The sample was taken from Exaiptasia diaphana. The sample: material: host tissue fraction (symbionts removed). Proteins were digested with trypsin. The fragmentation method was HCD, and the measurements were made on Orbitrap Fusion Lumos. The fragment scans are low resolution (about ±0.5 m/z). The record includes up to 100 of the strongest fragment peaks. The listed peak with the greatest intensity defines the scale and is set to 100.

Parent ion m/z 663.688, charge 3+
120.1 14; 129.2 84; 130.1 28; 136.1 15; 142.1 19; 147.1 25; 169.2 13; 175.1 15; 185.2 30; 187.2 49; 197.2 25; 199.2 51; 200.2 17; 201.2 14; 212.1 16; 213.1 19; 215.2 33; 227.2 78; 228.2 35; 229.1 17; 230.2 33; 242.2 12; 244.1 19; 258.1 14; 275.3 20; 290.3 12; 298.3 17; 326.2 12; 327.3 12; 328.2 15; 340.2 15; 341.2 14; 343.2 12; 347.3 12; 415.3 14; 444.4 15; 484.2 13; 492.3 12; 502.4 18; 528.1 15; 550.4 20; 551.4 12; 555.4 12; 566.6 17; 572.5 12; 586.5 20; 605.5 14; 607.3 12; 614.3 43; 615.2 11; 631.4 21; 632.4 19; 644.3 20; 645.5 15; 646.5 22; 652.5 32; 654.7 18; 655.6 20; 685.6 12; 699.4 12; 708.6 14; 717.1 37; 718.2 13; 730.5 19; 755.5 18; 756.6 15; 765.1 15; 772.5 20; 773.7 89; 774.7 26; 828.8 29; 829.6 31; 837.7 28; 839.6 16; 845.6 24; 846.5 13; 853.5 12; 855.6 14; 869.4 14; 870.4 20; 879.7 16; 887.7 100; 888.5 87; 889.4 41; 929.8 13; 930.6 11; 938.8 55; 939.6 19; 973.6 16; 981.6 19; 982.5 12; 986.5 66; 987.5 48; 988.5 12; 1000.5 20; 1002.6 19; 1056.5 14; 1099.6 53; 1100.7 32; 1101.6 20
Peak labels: y1-H2O = 129.2, y1 = 147.1, a2 = 187.2, b2-H2O = 197.2, b2 = 215.2, y2 = 275.3, b8^2+ or b4 = 444.4, y4 = 502.4, y5 = 631.4, y11^2+ = 652.5, y12^2+ = 717.1, y6 = 730.5, y13^2+ = 773.7, y14^2+ = 837.7, y7 = 845.6, y7 isotope = 846.5, y15^2+ or b8 = 887.7, y16^2+ = 938.8, y8 = 973.6
Top candidate: LTTQLENSEKDVENLKK
Conf.: firm
Formula: C84H145N23O32
Theoretical neutral mass: 1988.0426 Da
Matched intensity: 29%
Protein: Uncharacterized protein (A0A913XQA7)
Measured neutral mass: 1988.042 Da